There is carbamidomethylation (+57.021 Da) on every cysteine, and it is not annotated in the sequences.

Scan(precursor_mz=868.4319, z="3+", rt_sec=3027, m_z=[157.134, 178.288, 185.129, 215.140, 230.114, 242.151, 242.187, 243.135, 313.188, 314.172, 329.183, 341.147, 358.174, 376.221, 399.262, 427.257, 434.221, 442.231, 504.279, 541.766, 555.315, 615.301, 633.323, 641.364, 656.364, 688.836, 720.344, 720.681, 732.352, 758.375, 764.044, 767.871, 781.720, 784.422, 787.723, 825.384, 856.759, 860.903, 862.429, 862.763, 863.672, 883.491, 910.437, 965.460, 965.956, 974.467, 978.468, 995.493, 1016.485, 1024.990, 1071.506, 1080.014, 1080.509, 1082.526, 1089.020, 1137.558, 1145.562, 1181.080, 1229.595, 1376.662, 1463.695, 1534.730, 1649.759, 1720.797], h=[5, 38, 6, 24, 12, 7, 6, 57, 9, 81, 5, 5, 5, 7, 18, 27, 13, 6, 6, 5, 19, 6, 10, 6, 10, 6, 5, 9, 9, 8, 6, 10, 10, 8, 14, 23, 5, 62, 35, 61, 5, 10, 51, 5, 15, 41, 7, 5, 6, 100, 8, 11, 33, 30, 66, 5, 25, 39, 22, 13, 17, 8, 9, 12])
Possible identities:
1) LEALQTQVADASFFSQPHEQTQK (0.99)
PTMs: none
Formula: C114H175N31O39
Precursor error: +2.9 ppm
Explained intensity: 91%
Bonds covered: 18 of 22
From protein: ATP-binding protein Uup (uup, P43672)
Protein positions: 584-606
Precursor neutral mass: 2602.274 Da
Residues whose order the peaks leave open: L1-E2, P17-H18, T21-K23
Labelled peaks:
- 157.134: internal AL-CO
- 185.129: internal AL
- 215.140: a2
- 230.114: internal QT
- 242.151: internal LQ
- 243.135: b2
- 313.188: internal ALQ
- 314.172: b3
- 329.183: internal TQV
- 358.174: internal QTQ
- 376.221: y3
- 399.262: a4
- 427.257: b4
- 434.221: y7 2+
- 442.231: internal EALQ
- 504.279: y4
- 541.766: y9 2+
- 555.315: b5
- 615.301: y10 2+
- 633.323: y5
- 656.364: b6
- 688.836: y11 2+
- 732.352: y12 2+
- 764.044: y20 3+
- 767.871: y13 2+
- 784.422: b7
- 787.723: y21 3+
- 825.384: y14 2+
- 860.903: y15 2+
- 862.429: precursor-H2O 3+
- 862.763: precursor-NH3 3+
- 883.491: b8
- 910.437: y16 2+
- 965.460: y17-H2O 2+
- 965.956: y17-NH3 2+
- 974.467: y17 2+
- 978.468: y8-NH3
- 995.493: y8
- 1016.485: y18-NH3 2+
- 1024.990: y18 2+
- 1080.014: y19-H2O 2+
- 1080.509: y19-NH3 2+
- 1082.526: y9
- 1089.020: y19 2+
- 1145.562: y20 2+
- 1181.080: y21 2+
- 1229.595: y10
- 1376.662: y11
- 1463.695: y12
- 1534.730: y13
- 1649.759: y14
- 1720.797: y15

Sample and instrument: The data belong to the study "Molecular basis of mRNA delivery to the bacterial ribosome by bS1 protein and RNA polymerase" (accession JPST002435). The sample derives from Escherichia coli. Experimental condition: fraction: peptide SEC fraction 7. The digest was prepared with trypsin. Instrument = Orbitrap Fusion Lumos; fragmentation = HCD.